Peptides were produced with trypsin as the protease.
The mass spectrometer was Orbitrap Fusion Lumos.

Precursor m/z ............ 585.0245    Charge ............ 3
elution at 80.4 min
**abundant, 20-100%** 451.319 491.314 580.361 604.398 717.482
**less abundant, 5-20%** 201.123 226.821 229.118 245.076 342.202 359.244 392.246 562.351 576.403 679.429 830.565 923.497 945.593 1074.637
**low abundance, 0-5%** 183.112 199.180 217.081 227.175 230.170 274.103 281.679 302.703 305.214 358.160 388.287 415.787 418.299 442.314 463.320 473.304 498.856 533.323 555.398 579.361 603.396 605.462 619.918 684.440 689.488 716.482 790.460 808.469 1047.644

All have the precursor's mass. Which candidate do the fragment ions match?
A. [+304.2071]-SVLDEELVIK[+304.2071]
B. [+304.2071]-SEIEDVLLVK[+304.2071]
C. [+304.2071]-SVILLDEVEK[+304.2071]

Final answer: C, [+304.2071]-SVILLDEVEK[+304.2071].

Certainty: 99%
Fragment matches: 199.180 [internal-IL-28] | 201.123 [internal-LD-28] | 217.081 [internal-DE-28] | 227.175 [internal-IL] | 229.118 [internal-LD] | 245.076 [internal-DE] | 281.679 [y2-18^2] | 305.214 [tag ion] | 342.202 [internal-LLD] | 358.160 [internal-LDE] | 392.246 [b1] | 451.319 [y1] | 463.320 [a2] | 473.304 [b2-18] | 491.314 [b2] | 562.351 [y2-18] | 576.403 [a3] | 580.361 [y2] | 604.398 [b3] | 679.429 [y3] | 689.488 [a4] | 717.482 [b4] | 790.460 [y4-18] | 808.469 [y4] | 830.565 [b5] | 923.497 [y5] | 945.593 [b6] | 1074.637 [b7]